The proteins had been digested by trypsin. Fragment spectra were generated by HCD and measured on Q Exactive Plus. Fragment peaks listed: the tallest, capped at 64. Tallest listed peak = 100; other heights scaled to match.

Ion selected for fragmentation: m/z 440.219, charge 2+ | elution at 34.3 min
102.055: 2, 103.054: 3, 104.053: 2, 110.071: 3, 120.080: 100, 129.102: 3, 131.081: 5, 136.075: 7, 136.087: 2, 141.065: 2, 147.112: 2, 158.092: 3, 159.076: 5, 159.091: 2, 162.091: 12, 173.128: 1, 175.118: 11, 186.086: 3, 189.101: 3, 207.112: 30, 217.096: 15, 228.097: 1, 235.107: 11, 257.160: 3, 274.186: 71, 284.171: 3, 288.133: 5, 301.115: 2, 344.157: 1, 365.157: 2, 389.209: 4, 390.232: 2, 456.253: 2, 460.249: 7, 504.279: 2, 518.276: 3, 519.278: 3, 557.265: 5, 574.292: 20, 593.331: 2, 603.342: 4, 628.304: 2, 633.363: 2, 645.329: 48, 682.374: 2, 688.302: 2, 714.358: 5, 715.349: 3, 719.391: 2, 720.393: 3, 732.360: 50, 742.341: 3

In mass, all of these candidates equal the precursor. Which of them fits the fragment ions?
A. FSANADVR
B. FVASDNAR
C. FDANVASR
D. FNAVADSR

A, which is FSANADVR.

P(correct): 0.99
Annotation: imm(F) 120.08, y(2) 274.19, y(7) 732.36, y(6) 645.33, a(2) 207.11, y(5) 574.29, b(2)-H2O 217.10, y(1) 175.12, b(2) 235.11, y(4) 460.25, internal-SA-CO 131.08, y(5)-NH3 557.27, b(3)-H2O 288.13, internal-SA 159.08, y(3) 389.21, y(2)-NH3 257.16, internal-AN 186.09, y(1)-NH3 158.09, y(6)-NH3 628.30, internal-NAD 301.12, internal-SA-H2O 141.07, internal-SANA 344.16